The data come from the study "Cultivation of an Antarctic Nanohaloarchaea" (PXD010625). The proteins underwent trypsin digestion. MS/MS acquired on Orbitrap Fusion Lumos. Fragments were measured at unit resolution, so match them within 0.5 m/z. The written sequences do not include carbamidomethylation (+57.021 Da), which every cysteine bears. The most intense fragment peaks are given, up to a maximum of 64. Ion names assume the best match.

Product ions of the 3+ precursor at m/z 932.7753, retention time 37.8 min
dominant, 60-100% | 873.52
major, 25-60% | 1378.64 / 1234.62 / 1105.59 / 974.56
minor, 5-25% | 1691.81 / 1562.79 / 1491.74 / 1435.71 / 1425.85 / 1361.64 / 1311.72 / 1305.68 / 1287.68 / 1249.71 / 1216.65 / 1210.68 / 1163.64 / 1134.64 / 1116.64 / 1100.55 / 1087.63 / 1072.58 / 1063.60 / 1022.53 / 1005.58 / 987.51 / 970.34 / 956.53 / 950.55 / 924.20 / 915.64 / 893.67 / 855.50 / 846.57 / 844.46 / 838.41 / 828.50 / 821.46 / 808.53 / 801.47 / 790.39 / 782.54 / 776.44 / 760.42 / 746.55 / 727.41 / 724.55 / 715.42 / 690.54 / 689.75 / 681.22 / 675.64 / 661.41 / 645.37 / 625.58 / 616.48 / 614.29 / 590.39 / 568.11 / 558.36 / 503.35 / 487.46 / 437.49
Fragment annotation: 503.35 y5, 590.39 y6, 661.41 y7, 776.44 y8, 974.56 y10, 1105.59 y11, 1234.62 y12, 1305.68 y13, 487.46 b4, 558.36 b5, 645.37 b6, 760.42 b7, 987.51 b9, 1134.64 b10, 1249.71 b11, 625.58 b11(2+), 1378.64 b12, 1491.74 b13, 746.55 b13(2+), 1562.79 b14, 1691.81 b15, 846.57 b15(2+), 956.53 y10-H2O, 1087.63 y11-H2O, 1216.65 y12-H2O, 1287.68 y13-H2O, 1116.64 b10-H2O, 1361.64 b12-NH3, 437.49 b8(2+) or y9(2+), 873.52 y9 or b8
Sequence: KMNLASDINFDELAEMTPDASGADIK
Conf.: very high
Share of listed intensity explained: 66%
Bonds covered: 16 of 25
Neutral mass: 2795.304 Da
Residues whose order the peaks leave open: K1-L4, I8-N9, T17-P18, G22-K26